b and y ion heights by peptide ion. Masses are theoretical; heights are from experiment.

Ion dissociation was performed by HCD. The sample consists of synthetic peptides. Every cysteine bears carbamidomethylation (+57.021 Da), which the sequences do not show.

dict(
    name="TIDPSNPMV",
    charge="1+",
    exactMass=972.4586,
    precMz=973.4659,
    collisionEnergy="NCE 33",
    msms={346.1795: (1.00, "y3"), 330.1660: (0.32, "b3"), 249.1267: (0.23, "y2"), 644.3073: (0.21, "y6"), 628.2937: (0.14, "b6"), 460.2224: (0.13, "y4"), 215.1390: (0.10, "b2"), 514.2507: (0.09, "b5"), 427.2187: (0.07, "b4"), 759.3342: (0.06, "y7")}
)

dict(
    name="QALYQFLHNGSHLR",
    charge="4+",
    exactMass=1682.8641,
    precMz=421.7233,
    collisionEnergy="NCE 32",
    msms={683.3583: (1.00, "y6"), 410.7123: (0.97, "y7(2+)"), 569.3154: (0.44, "y5"), 820.4172: (0.40, "y7"), 175.1190: (0.29, "y1"), 467.2543: (0.28, "y8(2+)"), 288.2030: (0.25, "y2"), 540.7885: (0.25, "y9(2+)"), 425.2619: (0.16, "y3"), 274.1440: (0.14, "y7(3+)"), 933.5013: (0.11, "y8"), 512.2939: (0.11, "y4"), 686.3495: (0.11, "y11(2+)"), 213.1346: (0.10, "y3(2+)"), 342.1828: (0.09, "y6(2+)"), 604.8178: (0.08, "y10(2+)"), 311.8386: (0.07, "y8(3+)"), 466.2301: (0.05, "b12(3+)"), 200.1030: (0.05, "b2"), 1080.5697: (0.05, "y9"), 313.1870: (0.04, "b3"), 360.8614: (0.03, "y9(3+)"), 285.1613: (0.03, "y5(2+)")}
)

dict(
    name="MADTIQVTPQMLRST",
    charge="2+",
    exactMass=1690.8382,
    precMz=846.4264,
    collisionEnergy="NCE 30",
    msms={832.4346: (1.00, "y7"), 933.4822: (0.91, "y8"), 1160.6093: (0.85, "y10"), 1032.5507: (0.60, "y9"), 419.1595: (0.40, "b4"), 318.1118: (0.23, "b3"), 1273.6932: (0.15, "y11"), 532.2435: (0.14, "b5"), 203.0849: (0.13, "b2"), 363.1987: (0.12, "y3"), 660.3021: (0.10, "b6"), 476.2827: (0.08, "y4"), 759.3705: (0.07, "b7"), 104.0524: (0.07, "M immonium"), 607.3232: (0.06, "y5"), 1374.7410: (0.05, "y12"), 1489.7679: (0.04, "y13"), 860.4182: (0.03, "b8"), 416.7209: (0.03, "y7(2+)"), 735.3818: (0.03, "y6"), 580.8082: (0.01, "y10(2+)"), 207.0975: (0.01, "y2"), 467.2448: (0.01, "y8(2+)"), 120.0655: (0.01, "y1")}
)

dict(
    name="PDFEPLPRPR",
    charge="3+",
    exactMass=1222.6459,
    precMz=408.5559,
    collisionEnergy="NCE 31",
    msms={563.8038: (1.00, "y9(2+)"), 506.2903: (0.71, "y8(2+)"), 368.2348: (0.70, "y6(2+)"), 735.4624: (0.17, "y6"), 213.0870: (0.15, "b2"), 432.7561: (0.14, "y7(2+)"), 525.3256: (0.10, "y4"), 175.1190: (0.08, "y1"), 263.1664: (0.07, "y4(2+)"), 489.1980: (0.06, "b4"), 272.1717: (0.06, "y2"), 360.1554: (0.03, "b3"), 586.2507: (0.02, "b5")}
)

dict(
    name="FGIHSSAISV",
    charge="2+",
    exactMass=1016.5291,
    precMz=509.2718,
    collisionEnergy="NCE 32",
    msms={205.1183: (1.00, "y2"), 700.3413: (0.75, "b7"), 118.0863: (0.41, "y1"), 813.4254: (0.33, "b8"), 455.2401: (0.14, "b4"), 542.2722: (0.11, "b5"), 629.3042: (0.10, "b6"), 900.4574: (0.09, "b9"), 450.7323: (0.05, "b9(2+)")}
)

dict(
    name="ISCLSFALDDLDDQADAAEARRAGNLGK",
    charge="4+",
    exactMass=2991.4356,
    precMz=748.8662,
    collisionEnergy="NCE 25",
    msms={879.4299: (1.00, "y17(2+)"), 840.4089: (0.84, "y24(3+)"), 361.1540: (0.75, "b3"), 762.3754: (0.73, "y22(3+)"), 1050.9989: (0.68, "y20(2+)"), 738.6964: (0.62, "y21(3+)"), 811.3982: (0.55, "y23(3+)"), 201.1234: (0.51, "b2"), 821.9164: (0.44, "y16(2+)"), 701.0016: (0.41, "y20(3+)"), 993.4854: (0.38, "y19(2+)"), 878.1036: (0.36, "y25(3+)"), 700.3737: (0.34, "y14(2+)"), 1107.5409: (0.32, "y21(2+)"), 931.4471: (0.32, "y26(3+)"), 779.3756: (0.29, "b7"), 474.2381: (0.28, "b4"), 935.9719: (0.28, "y18(2+)"), 960.4578: (0.26, "y27(3+)"), 764.4030: (0.25, "y15(2+)"), 1143.0594: (0.22, "y22(2+)"), 607.3416: (0.19, "y12(2+)"), 662.6594: (0.16, "y19(3+)"), 624.3170: (0.15, "y18(3+)"), 664.8551: (0.15, "y13(2+)"), 708.3385: (0.15, "b6"), 561.2701: (0.14, "b5"), 1122.5135: (0.14, "b10"), 586.6224: (0.12, "y17(3+)"), 1260.1096: (0.10, "y24(2+)"), 548.2800: (0.06, "y16(3+)"), 1216.5936: (0.06, "y23(2+)"), 405.2302: (0.05, "y12(3+)"), 509.9377: (0.05, "y15(3+)"), 892.4597: (0.05, "b8"), 471.7832: (0.04, "y9(2+)"), 1007.4866: (0.03, "b9"), 1316.6517: (0.02, "y25(2+)"), 147.1128: (0.02, "y1"), 571.8231: (0.02, "y11(2+)"), 204.1343: (0.01, "y2"), 536.3045: (0.01, "y10(2+)")}
)